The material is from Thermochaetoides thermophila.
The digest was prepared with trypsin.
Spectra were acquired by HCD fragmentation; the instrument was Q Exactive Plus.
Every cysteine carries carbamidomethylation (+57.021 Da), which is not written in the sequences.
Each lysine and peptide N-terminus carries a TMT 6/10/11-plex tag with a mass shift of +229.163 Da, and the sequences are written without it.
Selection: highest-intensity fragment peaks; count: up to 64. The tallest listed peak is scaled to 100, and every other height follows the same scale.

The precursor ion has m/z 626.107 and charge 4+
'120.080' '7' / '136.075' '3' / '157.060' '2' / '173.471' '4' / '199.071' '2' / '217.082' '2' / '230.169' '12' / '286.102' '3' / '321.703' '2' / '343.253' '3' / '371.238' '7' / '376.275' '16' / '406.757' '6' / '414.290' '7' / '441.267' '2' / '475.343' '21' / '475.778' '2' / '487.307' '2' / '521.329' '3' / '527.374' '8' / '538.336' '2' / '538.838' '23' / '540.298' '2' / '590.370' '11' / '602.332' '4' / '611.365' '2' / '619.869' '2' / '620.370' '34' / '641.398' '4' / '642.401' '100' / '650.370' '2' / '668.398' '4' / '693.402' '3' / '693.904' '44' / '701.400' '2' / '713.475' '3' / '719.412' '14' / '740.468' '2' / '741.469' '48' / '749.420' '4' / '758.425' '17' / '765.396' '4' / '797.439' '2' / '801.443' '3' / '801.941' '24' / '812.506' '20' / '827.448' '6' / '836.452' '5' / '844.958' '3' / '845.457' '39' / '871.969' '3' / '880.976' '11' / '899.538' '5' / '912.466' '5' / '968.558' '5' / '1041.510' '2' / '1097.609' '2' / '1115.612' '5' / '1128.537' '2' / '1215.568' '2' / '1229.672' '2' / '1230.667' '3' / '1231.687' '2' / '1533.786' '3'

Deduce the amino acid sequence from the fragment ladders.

Converting the precursor at m/z 626.107 (4+) to neutral mass gives 2500.399 Da.

From a start of water plus a proton (19.018), the y ions read from the C-terminal end:
y1 376.275: +357.257 = K(+229.16)
y2 475.343: +99.068 = V
y3 590.370: +115.027 = D
y4 719.412: +129.042 = E
Intact peptide (MH+) less the final y ion: 1781.99 = unidentified residues

Start at 1.007 (a proton) and follow the b series from the N-terminus:
b1 343.253: +342.246 = L/I with the terminal +229.16
b2 414.290: +71.037 = A
b3 527.374: +113.084 = L/I
b4 642.401: +115.027 = D
b5 741.469: +99.068 = V
b6 812.506: +71.037 = A
b7 899.538: +87.032 = S
b9 1115.612: +216.074 = a gap, perhaps D + T, or E + S

Between the cleavages of b 1115.612 and y 719.412, by the precursor mass: 667.39 = unidentified residues

Putting the steps together: LALDVAS[gap 216.074][gap 667.39]EDVK. This is not a full sequence. L = Leu or Ile.

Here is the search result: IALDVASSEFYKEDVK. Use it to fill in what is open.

Gap 216.074 -> SE (216.075)
Gap 667.39 -> FYK(+229.16) (667.390)
Calculated mass 2500.403 Da; observed 2500.399 Da.

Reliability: almost certain
Ions assigned:
y1: 376.275
y2: 475.343
y3: 590.370
y4: 719.412
y5(2+): 538.838
y6(2+): 620.370
y7(2+): 693.904
y8(2+): 758.425
y9(2+): 801.941
y10(2+): 845.457
y11(2+): 880.976
b1: 343.253
b2: 414.290
b3: 527.374
b4: 642.401
b5: 741.469
b6: 812.506
b7: 899.538
b9: 1115.612
y4-H2O: 701.400
y6-H2O(2+): 611.365
y8-H2O(2+): 749.420
y10-H2O(2+): 836.452
y11-H2O(2+): 871.969
b8-H2O: 968.558
b9-H2O: 1097.609
a5: 713.475
internal SE-H2O: 199.071
internal SE: 217.082
internal KE: 487.307
internal YK: 521.329
internal KED: 602.332
internal YKE: 650.370
internal FYK: 668.398
internal YKED: 765.396
internal EFYK: 797.439
F immonium: 120.080
Y immonium: 136.075
whole tag: 230.169